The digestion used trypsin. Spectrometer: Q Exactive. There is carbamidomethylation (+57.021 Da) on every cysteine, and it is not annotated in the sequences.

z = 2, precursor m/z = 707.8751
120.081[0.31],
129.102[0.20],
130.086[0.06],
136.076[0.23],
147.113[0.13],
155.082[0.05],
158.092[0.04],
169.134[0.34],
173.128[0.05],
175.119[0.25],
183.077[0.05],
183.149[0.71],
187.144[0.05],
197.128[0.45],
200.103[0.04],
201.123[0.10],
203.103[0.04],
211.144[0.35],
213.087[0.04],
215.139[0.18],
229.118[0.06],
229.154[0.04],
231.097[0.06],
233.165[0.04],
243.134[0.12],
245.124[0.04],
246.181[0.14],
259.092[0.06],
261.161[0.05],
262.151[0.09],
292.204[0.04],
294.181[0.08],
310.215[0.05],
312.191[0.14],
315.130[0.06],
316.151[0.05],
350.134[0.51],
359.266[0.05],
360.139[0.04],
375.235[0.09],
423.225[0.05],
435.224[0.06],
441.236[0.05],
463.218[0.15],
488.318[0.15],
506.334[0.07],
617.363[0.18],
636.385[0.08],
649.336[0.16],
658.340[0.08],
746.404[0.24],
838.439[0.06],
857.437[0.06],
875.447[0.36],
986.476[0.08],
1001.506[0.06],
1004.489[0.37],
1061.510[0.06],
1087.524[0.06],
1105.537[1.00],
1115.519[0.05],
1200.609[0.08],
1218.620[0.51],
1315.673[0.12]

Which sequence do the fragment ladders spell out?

For the precursor at m/z 707.8751 in charge state 2+, the neutral mass is 1413.736 Da.

y series (read from the C-terminus; start 19.018, water plus a proton):
y1 175.119: +156.101 = R
y2 262.151: +87.032 = S
y3 375.235: +113.084 = L/I
y4 488.318: +113.083 = L/I
y5 617.363: +129.045 = E
y6 746.404: +129.041 = E
y7 875.447: +129.043 = E
y8 1004.489: +129.042 = E
y9 1105.537: +101.048 = T
y10 1218.620: +113.083 = L/I
y11 1315.673: +97.053 = P
Between the last y ion and the whole peptide (MH+): 99.07 = V

The b series is read from the N-terminus and starts from a proton (1.007):
b2 197.128: +196.121 = a gap, perhaps P + V
b3 310.215: +113.087 = L/I

Sequence matched: VPLTEEEELLSR (theoretical mass 1413.735 Da). Caveat: nothing in these steps tells L from I.

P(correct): 0.99
Annotated peaks: 1105.54 y9 | 183.15 int(PL-CO) | 1218.62 y10 | 197.13 b2 | 1004.49 y8 | 875.45 y7 | 211.14 int(PL) | 169.13 a2 | 175.12 y1 | 746.40 y6 | 215.14 int(LT) | 617.36 y5 | 649.34 y11-H2O++ | 488.32 y4 | 312.19 int(PLT) | 243.13 int(EL) | 1315.67 y11 | 201.12 int(LS) | 262.15 y2 | 375.24 y3 | 294.18 int(PLT-H2O) | 986.48 y8-H2O | 658.34 y11++ | 1200.61 y10-H2O | 1087.52 y9-H2O | 857.44 y7-H2O | 259.09 int(EE) | 231.10 int(TE) | 441.24 int(PLTE) | 173.13 int(LS-CO) | 187.14 int(LT-CO) | 310.22 b3 | 213.09 int(TE-H2O) | 360.14 int(TEE) | 245.12 y2-NH3 | 203.10 int(TE-CO) | 158.09 y1-NH3 | 292.20 b3-H2O